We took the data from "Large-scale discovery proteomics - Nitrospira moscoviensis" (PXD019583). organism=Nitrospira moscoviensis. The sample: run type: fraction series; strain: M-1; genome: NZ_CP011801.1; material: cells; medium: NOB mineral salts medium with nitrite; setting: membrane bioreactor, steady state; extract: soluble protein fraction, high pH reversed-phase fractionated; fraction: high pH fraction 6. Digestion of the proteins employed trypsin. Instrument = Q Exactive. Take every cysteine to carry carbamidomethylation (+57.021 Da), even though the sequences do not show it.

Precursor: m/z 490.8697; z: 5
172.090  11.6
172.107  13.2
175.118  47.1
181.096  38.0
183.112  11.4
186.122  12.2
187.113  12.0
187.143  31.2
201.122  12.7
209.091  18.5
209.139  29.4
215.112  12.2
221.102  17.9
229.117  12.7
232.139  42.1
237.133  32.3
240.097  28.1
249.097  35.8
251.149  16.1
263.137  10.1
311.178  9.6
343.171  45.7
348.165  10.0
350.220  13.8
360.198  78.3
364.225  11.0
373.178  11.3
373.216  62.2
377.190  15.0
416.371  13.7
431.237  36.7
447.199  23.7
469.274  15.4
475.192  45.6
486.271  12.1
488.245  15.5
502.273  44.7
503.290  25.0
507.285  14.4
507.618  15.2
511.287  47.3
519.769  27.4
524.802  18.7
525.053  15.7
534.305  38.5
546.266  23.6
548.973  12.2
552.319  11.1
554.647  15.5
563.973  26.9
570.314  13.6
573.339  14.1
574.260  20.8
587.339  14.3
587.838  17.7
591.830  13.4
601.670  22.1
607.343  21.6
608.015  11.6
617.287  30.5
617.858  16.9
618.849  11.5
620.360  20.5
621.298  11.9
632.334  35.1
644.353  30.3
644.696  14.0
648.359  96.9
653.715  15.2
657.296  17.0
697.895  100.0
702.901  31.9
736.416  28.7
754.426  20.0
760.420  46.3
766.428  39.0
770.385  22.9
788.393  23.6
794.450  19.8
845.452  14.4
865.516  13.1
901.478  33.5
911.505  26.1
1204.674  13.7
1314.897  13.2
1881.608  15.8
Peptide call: EPEHVTLIHVIDRPAIQAAQGR 99%
Modifications: none
Calculated monoisotopic mass: 2449.3190 Da
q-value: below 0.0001
Protein: Putative Universal stress protein (NITMOv2_3861, A0A0K2GH07)
Position in protein: 27-48
Residues whose order the peaks leave open: E1-V5, T6-L7, P14-Q17
What each peak is: y3-NH3++ at 172.090, y1 at 175.118, internal VT-H2O at 183.112, internal VT at 201.122, b2-H2O at 209.091, internal HV-CO at 209.139, y2-NH3 at 215.112, internal ID at 229.117, y2 at 232.139, internal HV at 237.133, internal IH at 251.149, y3-NH3 at 343.171, internal IHV at 350.220, y3 at 360.198, y4 at 431.237, b4-H2O at 475.192, y5 at 502.273, y14+++ at 511.287, b9-H2O++ at 519.769, y10++ at 534.305, y15+++ at 548.973, b5-H2O at 574.260, y11++ at 591.830, y17+++ at 620.360, y12++ at 648.359, y13++ at 697.895, y14++ at 766.428, b7-H2O at 788.393, b15-H2O++ at 845.452, b8-H2O at 901.478, y9 at 911.505